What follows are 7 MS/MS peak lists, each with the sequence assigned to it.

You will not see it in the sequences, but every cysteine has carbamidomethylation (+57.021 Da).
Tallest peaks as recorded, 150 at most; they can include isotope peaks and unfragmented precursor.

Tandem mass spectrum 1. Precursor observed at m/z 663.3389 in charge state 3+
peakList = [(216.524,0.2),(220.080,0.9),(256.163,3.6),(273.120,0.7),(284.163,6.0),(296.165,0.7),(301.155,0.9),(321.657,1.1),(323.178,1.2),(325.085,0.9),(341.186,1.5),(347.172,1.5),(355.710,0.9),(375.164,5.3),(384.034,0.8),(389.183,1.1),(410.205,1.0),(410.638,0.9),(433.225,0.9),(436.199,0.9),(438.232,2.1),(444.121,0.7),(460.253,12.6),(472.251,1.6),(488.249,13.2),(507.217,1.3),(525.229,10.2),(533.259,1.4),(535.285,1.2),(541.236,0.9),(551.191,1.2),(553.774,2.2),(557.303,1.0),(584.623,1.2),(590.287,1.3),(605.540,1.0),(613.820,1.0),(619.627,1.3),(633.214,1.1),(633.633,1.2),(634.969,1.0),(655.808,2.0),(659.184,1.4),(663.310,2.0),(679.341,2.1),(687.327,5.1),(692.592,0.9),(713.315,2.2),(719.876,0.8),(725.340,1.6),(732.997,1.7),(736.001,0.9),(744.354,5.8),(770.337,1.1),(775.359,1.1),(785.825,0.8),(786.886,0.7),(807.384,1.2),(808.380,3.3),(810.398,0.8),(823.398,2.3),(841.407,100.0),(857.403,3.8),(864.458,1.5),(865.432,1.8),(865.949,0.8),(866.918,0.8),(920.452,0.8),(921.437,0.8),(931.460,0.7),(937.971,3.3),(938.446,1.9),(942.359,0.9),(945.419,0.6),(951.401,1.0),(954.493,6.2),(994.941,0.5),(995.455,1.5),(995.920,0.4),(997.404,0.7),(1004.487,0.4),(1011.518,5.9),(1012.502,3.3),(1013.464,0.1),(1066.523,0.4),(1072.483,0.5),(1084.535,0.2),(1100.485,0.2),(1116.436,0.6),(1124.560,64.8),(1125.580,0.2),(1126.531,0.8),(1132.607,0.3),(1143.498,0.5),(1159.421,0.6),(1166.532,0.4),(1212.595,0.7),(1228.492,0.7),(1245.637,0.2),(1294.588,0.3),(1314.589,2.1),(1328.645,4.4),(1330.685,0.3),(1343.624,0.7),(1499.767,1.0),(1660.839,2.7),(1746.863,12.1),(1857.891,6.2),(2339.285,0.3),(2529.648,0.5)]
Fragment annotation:
- 1124.560: b10
- 1746.863: y15
- 1857.891: y16-NH3
- 857.403: b15++
- 937.971: y16++
- 553.774: b10-H2O++
- 865.432: y15-NH3++
- 864.458: y7
- 535.285: y4
- 557.303: b5
- 613.820: y10-NH3++
- 921.437: b16++
- 1330.685: y11
Best match: IQSDLTSHEISLEEMKK (confidence 90%)
Intensity explained: 27%
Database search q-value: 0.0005
Protein: Dystrophin (Dmd, P11531)
Observed mass: 1986.995 Da
Order not fixed by the main ion series: S3-L5, S7-I10, S11-E13, E14-M15

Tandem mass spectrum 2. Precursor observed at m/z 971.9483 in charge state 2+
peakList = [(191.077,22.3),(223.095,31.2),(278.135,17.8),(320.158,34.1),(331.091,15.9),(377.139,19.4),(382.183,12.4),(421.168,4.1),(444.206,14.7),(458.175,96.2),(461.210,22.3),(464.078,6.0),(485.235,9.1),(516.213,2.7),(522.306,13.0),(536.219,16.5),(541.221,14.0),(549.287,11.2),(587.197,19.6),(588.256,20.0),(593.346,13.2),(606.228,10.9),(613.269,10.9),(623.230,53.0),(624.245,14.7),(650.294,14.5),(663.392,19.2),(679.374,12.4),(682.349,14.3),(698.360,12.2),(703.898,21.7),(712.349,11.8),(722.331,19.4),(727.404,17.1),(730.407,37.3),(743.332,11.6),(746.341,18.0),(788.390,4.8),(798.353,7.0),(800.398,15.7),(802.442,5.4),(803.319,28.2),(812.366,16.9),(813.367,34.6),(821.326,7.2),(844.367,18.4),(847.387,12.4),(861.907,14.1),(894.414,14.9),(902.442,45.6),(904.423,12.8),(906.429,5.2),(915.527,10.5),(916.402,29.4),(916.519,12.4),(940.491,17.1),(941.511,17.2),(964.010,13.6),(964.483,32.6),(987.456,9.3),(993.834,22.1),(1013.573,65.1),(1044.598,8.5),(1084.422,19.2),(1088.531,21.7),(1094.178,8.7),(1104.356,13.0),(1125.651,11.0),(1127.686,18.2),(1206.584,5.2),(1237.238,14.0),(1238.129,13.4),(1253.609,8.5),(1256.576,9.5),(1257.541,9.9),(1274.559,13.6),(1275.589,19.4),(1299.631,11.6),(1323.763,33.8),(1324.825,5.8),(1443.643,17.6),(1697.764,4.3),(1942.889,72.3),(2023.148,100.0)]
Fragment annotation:
- 1942.889: prec
- 902.442: y8
- 730.407: y6
- 320.158: b3
- 1088.531: y9
- 722.331: b6-H2O
- 1443.643: y12-NH3
- 812.366: y13++
- 861.907: y14++
- 593.346: y5
- 522.306: y4
- 1257.541: y11-NH3
- 1256.576: y11-H2O
- 1697.764: b14
Best match: GYVYWADWGDHAYIAR (confidence 99%)
Intensity explained: 20%
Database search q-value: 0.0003
Protein: Low-density lipoprotein receptor-related protein 2 (Lrp2, A2ARV4)
Observed mass: 1941.882 Da
Order not fixed by the main ion series: G1-Y2, Y4-D7, G9-D10, Y13-I14, A15-R16

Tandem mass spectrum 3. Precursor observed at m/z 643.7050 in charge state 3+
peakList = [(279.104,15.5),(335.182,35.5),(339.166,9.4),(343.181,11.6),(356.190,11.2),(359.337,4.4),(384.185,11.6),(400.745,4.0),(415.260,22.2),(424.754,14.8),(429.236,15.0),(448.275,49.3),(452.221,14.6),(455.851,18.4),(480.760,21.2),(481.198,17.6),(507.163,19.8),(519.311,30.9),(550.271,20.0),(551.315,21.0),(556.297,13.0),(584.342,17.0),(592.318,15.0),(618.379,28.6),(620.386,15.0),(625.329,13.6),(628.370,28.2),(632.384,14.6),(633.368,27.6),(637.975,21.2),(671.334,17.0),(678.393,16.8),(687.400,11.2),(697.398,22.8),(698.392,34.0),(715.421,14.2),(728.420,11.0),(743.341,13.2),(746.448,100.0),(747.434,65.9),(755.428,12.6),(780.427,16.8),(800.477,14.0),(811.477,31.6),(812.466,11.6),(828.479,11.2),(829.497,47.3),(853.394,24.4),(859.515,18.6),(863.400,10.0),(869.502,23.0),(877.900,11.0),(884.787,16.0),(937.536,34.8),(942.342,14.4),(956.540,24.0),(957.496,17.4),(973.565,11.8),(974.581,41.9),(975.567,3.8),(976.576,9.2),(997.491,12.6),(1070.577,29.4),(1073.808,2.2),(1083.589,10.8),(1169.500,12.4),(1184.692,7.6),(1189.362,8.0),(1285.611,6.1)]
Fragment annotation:
- 746.448: y7
- 448.275: y4
- 519.311: y5
- 1070.577: b10
- 618.379: y6
- 628.370: b6
- 956.540: b9
- 551.315: y10++
- 859.515: y8
- 429.236: internal LLDS
- 973.565: y9
- 828.479: b8
- 356.190: internal IQN
- 728.420: y7-H2O
Best match: KSALLDSIQNLQVALTSK (confidence 90%)
Intensity explained: 29%
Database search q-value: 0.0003
Protein: Collagen alpha-3(VI) chain (Col6a3, E9PWQ3)
Observed mass: 1928.093 Da
Order not fixed by the main ion series: K1-D6, S7-I8, L15-K18

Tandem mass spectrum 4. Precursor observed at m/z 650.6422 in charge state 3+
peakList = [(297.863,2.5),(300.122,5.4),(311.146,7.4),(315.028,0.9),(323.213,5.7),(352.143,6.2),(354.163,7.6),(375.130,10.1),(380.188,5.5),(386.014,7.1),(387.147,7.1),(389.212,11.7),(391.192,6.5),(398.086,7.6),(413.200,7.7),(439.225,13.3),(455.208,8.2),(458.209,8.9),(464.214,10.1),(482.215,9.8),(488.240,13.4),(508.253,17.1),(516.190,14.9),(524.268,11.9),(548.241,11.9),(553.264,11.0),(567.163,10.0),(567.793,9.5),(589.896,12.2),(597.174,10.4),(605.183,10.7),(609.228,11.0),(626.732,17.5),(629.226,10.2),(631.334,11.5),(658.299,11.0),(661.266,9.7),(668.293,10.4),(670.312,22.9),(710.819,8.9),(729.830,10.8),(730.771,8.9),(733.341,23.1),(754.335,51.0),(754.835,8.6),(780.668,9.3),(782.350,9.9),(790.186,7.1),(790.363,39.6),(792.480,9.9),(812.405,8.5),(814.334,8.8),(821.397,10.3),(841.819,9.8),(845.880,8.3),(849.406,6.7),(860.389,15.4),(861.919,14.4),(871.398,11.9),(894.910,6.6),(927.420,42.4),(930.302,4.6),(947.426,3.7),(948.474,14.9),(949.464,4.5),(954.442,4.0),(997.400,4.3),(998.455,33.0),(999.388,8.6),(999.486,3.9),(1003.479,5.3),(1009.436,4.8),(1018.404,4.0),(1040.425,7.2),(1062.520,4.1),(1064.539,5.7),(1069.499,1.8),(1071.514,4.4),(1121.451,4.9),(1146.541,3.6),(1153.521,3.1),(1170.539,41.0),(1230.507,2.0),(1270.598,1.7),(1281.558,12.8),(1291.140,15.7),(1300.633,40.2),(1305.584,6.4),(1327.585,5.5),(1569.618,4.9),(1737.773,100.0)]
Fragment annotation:
- 754.335: y14++
- 927.420: y8
- 1170.539: y11
- 790.363: y7
- 998.455: y9
- 733.341: y6
- 658.299: y12-H2O++
- 464.214: y8++
- 710.819: y13++
- 754.835: y14++ isotope
- 455.208: y8-H2O++
- 1153.521: y11-NH3
- 1069.499: y10
Best match: VITESSYTAAHGDLDTNR (confidence 99%)
Intensity explained: 26%
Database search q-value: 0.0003
Protein: Fibrous sheath-interacting protein 2 (Fsip2, A2ARZ3)
Observed mass: 1948.905 Da
Order not fixed by the main ion series: V1-E4, S6-Y7, D13-R18

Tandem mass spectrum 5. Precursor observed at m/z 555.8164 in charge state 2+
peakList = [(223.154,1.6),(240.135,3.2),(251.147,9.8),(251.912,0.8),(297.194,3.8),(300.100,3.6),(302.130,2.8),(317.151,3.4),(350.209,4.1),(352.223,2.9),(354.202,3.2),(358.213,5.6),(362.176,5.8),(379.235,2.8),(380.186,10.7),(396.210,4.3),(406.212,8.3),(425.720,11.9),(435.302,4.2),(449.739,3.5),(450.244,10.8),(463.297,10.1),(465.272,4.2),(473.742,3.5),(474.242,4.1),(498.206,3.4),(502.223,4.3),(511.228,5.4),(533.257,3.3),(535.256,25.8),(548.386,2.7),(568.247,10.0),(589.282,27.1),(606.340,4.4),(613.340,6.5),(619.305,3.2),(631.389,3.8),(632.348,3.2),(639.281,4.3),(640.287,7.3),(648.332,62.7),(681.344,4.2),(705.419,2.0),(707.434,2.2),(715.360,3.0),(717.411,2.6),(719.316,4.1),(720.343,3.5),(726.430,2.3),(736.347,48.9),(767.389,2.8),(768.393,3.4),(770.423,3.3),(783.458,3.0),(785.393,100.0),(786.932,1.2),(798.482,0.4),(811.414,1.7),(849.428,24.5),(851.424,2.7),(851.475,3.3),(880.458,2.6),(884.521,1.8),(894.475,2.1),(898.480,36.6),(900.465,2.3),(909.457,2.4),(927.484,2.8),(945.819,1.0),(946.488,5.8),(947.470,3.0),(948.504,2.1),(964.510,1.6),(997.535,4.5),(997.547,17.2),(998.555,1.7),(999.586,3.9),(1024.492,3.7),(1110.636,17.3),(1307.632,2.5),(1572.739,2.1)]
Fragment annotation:
- 785.393: y7
- 648.332: y6
- 898.480: y8
- 535.256: y5
- 997.547: y9
- 463.297: b4
- 251.147: internal IH
- 406.212: y4
- 511.228: internal HLEM
- 435.302: a4
- 449.739: y8++
- 767.389: y7-H2O
- 880.458: y8-H2O
- 705.419: b6
- 998.555: y9 isotope
- 964.510: b9
- 223.154: internal IH-CO
Best match: IVIHLEMGAK (confidence 99%)
Intensity explained: 46%
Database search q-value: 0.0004
Protein: Carboxypeptidase Q (Cpq, Q9WVJ3)
Observed mass: 1109.618 Da
Order not fixed by the main ion series: M7-A9

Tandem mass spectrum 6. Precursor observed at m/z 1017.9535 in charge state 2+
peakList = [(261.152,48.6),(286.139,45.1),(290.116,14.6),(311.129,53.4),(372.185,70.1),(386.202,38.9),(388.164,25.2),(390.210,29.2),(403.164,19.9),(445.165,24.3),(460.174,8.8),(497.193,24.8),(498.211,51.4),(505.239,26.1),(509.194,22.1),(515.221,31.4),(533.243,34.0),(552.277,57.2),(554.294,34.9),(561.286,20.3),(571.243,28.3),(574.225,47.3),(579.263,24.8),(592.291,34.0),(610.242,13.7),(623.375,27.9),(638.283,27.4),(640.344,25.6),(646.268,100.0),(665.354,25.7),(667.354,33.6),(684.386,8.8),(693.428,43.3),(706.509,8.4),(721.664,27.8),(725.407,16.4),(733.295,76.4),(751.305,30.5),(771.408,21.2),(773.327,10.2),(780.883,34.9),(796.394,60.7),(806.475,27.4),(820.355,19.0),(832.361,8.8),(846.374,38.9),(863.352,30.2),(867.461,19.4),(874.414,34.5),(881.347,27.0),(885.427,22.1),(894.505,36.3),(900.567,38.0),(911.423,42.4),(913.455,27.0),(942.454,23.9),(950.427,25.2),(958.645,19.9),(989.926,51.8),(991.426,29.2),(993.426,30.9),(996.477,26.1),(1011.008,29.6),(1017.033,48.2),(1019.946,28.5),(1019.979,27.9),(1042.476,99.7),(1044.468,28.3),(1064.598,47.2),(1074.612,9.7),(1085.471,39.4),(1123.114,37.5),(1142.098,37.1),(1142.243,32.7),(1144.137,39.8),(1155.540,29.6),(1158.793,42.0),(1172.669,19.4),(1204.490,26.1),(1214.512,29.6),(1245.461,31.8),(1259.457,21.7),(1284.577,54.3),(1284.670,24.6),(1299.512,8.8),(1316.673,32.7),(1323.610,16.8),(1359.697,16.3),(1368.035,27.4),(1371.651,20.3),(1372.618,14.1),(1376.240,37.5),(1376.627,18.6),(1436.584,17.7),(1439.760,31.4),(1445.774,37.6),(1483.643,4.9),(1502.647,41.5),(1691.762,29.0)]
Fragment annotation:
- 646.268: b6-H2O
- 1042.476: y9
- 733.295: b7-H2O
- 372.185: y4-NH3
- 796.394: y7
- 552.277: y5
- 1284.577: y11
- 261.152: y3
- 911.423: y8
- 1502.647: y13
- 533.243: b5
- 515.221: b5-H2O
- 993.426: b9
- 751.305: b7
- 1155.540: y10
- 505.239: a5
- 665.354: y6
- 1371.651: y12
- 1483.643: b13
Best match: SGTTWMSEIMDMIYQGGK (confidence 99%)
Intensity explained: 28%
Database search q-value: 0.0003
Protein: Sulfotransferase (Sult1a1, E9QNL5)
Observed mass: 2033.892 Da
Order not fixed by the main ion series: S1-W5, Y14-Q15, G16-K18

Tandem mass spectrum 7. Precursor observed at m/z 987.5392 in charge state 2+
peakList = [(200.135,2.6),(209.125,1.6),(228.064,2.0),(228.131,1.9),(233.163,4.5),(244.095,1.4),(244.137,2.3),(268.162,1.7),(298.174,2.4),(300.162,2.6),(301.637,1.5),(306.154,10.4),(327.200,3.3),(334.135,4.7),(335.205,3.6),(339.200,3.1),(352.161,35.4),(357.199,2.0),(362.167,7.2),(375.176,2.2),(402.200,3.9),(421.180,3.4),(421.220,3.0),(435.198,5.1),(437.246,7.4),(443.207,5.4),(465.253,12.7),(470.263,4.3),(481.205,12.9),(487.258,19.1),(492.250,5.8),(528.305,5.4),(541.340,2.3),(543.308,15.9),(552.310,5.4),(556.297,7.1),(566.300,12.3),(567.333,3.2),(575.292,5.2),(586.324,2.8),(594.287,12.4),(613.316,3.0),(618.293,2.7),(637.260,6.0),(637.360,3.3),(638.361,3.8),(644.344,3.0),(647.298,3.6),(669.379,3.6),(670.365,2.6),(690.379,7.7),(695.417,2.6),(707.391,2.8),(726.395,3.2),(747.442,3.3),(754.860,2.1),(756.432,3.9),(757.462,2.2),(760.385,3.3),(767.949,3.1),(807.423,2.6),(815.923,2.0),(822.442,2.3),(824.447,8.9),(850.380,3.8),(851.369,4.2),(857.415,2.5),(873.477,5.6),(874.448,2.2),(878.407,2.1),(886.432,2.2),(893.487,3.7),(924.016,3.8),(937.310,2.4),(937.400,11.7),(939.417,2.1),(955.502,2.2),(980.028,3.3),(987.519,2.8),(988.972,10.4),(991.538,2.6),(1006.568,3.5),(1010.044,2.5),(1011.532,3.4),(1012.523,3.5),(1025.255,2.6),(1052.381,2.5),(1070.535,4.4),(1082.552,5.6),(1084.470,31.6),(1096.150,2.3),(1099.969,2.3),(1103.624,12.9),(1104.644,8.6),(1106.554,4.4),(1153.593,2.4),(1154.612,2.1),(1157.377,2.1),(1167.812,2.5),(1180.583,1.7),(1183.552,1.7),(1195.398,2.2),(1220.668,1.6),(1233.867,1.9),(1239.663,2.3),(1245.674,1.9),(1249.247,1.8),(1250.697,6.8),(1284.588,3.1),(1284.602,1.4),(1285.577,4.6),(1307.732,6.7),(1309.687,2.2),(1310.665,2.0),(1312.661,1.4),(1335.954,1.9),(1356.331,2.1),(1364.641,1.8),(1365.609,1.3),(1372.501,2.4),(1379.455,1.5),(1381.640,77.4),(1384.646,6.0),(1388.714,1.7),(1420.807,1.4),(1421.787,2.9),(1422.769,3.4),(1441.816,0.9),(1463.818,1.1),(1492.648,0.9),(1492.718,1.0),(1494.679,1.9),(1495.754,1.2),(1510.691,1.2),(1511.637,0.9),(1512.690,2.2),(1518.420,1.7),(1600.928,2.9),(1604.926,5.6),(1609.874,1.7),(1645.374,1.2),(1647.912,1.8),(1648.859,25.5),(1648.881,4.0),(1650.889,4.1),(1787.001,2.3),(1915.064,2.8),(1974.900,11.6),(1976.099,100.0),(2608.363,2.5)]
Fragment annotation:
- 543.308: y5
- 824.447: y15++
- 690.379: y6
- 1082.552: y10
- 552.310: b5
- 1011.532: y9
- 1422.769: y13
- 327.200: b3
- 1309.687: y12
- 815.923: y15-NH3++
- 228.131: b2
Best match: NLVPQINLASSFFPTTPK (confidence 90%)
Intensity explained: 7%
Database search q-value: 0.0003
Protein: WD repeat-containing protein 64 (Wdr64, Q9D565)
Observed mass: 1973.064 Da
Order not fixed by the main ion series: N1-L2, P4-Q5, N7-L8, S10-F12, P14-K18

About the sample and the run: Derived from Mus musculus. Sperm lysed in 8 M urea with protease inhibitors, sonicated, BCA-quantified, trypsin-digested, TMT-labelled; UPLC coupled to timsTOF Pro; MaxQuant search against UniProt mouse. Enzyme used for proteolysis: trypsin. Measurements were performed with timsTOF Pro as the instrument. Fragments with a clear isotope pattern were recalculated as singly charged ions.